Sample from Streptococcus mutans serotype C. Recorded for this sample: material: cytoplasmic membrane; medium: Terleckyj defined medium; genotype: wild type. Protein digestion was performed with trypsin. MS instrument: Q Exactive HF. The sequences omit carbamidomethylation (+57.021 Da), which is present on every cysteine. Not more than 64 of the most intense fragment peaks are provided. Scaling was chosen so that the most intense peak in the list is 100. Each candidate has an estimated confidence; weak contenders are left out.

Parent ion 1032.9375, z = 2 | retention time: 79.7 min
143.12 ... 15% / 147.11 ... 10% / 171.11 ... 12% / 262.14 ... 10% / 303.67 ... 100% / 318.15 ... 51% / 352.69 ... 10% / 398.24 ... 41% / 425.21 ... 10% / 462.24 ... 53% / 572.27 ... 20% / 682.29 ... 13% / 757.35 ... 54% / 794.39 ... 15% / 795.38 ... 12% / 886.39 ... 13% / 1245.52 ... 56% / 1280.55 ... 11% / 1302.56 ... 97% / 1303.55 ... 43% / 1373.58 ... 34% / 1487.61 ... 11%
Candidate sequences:
  GIM(+15.99)MENAGPDFEGQFYDK	95%
Mods: oxidation on M3
Molecular formula: C90H129N21O31S2
Calculated monoisotopic mass: 2063.8605 Da
Error: -0.0 ppm
Bond coverage: 11 of 17
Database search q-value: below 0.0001
Protein: Isoleucine--tRNA ligase (ileS, Q8DVD3)
Position in protein: 354-371
Organism: Streptococcus mutans
Order not shown by the fragments: G1-I2, M4-N6, P9-F11, G13-Q14
Fragment ions:
ion	m/z
a2	143.12
y1	147.11
b2	171.11
y2	262.14
b3	318.15
y3	425.21
y4	572.27
y6	757.35
y7	886.39
y10	1245.52
y11	1302.56
y12	1373.58